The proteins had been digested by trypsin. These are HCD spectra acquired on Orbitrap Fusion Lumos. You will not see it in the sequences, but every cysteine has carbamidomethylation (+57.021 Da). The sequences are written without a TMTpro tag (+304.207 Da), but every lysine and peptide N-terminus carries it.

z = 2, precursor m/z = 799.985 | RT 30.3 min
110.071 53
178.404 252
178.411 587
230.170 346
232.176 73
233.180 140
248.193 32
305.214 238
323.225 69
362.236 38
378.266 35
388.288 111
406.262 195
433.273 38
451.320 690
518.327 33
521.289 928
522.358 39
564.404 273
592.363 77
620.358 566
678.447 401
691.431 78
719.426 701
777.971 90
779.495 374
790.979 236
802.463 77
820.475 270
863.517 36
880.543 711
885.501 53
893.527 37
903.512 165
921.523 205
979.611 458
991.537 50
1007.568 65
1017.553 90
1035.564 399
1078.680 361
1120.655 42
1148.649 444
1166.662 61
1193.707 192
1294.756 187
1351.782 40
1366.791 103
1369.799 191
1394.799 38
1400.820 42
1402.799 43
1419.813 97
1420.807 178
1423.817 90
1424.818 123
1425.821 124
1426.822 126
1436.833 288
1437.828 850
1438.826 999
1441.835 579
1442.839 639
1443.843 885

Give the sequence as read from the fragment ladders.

Precursor at m/z 799.985 and 2+, hence neutral mass 1597.955 Da.

y-ion ladder, read starting at the C-terminus, from H2O plus a proton (19.018):
y1 451.320: +432.302 = K(+304.21)
y2 564.404: +113.084 = L/I
y3 678.447: +114.043 = N
y4 779.495: +101.048 = T
y5 880.543: +101.048 = T
y6 979.611: +99.068 = V
y7 1078.680: +99.069 = V
y8 1193.707: +115.027 = D
The whole peptide (MH+) lies 405.26 above the last y ion, matching T with the terminal +304.21

Reading the b ions from the N-terminus, with a proton (1.007) as the start:
b1 406.262: +405.255 = T with the terminal +304.21
b2 521.289: +115.027 = D
b3 620.358: +99.069 = V
b4 719.426: +99.068 = V
b5 820.475: +101.049 = T
b6 921.523: +101.048 = T
b7 1035.564: +114.041 = N
b8 1148.649: +113.085 = L/I
Gap between the last b ion and the whole peptide (MH+, less water): 432.30 = K(+304.21)

Peptide match TDVVTTNLK; calc. mass 1597.954 Da. The masses do not tell L from I, so that choice is not read from the ladders.

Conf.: high, 99%
Peak assignments:
m/z 305.21: intact tag
m/z 378.27: a1
m/z 406.26: b1
m/z 451.32: y1
m/z 521.29: b2
m/z 564.40: y2
m/z 592.36: a3
m/z 620.36: b3
m/z 678.45: y3
m/z 691.43: a4
m/z 719.43: b4
m/z 779.50: y4
m/z 790.98: p-H2O++
m/z 802.46: b5-H2O
m/z 820.48: b5
m/z 863.52: y5-NH3
m/z 880.54: y5
m/z 893.53: a6
m/z 903.51: b6-H2O
m/z 921.52: b6
m/z 979.61: y6
m/z 1007.57: a7
m/z 1017.55: b7-H2O
m/z 1035.56: b7
m/z 1078.68: y7
m/z 1120.66: a8
m/z 1148.65: b8
m/z 1193.71: y8